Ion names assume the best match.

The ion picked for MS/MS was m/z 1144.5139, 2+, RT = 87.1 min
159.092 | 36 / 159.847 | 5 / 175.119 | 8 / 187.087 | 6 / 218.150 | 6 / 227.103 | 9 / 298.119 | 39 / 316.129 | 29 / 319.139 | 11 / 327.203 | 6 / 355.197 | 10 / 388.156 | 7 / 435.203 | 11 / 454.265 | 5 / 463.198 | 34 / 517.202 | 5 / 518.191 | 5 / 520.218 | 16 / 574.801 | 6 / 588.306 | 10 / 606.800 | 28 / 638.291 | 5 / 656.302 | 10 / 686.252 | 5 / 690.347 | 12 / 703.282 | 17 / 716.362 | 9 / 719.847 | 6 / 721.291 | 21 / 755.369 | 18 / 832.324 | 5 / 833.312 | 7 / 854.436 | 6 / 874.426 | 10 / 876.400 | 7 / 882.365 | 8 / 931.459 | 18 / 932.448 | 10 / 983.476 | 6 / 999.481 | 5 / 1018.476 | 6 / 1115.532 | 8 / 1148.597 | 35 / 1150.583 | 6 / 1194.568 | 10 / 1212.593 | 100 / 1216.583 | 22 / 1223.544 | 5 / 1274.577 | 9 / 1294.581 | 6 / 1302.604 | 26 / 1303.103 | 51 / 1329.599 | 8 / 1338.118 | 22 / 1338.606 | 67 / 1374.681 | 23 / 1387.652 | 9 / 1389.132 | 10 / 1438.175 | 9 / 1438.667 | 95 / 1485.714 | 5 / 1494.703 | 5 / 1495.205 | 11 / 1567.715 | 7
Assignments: {"y2": 218.150, "y6": 690.347, "y8": 874.426, "y9": 931.459, "y10": 1018.476, "y11": 1115.532, "y12": 1212.593, "y12(2+)": 606.800, "y14": 1438.667, "y14(2+)": 719.847, "y15": 1567.715, "b2": 316.129, "b3": 463.198, "b4": 520.218, "b6": 721.291, "y12-CH4SO": 1148.597, "y12-H2O": 1194.568, "y12-CH4SO(2+)": 574.801, "y14-CH4SO": 1374.681, "y17-NH3(2+)": 876.400, "b2-H2O": 298.119, "b6-H2O": 703.282, "b7-H2O": 832.324, "b7-NH3": 833.312, "a3": 435.203, "EP internal": 227.103, "FGN internal": 319.139, "Imm-W": 159.092}
Candidate peptides: {"[Acetyl]-SWFGNSEPEPPSGPSPM[Oxidation]DLAK": "99%"}
Modifications: acetylation on the N-terminus and oxidation on M17 | Chemical formula: C101H146N24O35S | Theoretical neutral mass: 2287.0103 Da | Matched intensity: 59% | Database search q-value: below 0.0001 | Taxon: Ectocarpus siliculosus | Observed mass: 2287.013 Da | Residues whose order the peaks leave open: S1-W2, N5-S6, P8-E9, P14-S15, P16-L19, A20-K21

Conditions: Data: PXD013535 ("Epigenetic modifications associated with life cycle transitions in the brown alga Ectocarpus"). Biological source: Ectocarpus siliculosus. The sample: strain: Ec32; material: histones from isolated nuclei; extract: acid-extracted histones, SDS-PAGE gel band, protease digest. The digest was prepared with trypsin. Instrument: Q Exactive HF-X; fragmentation: HCD.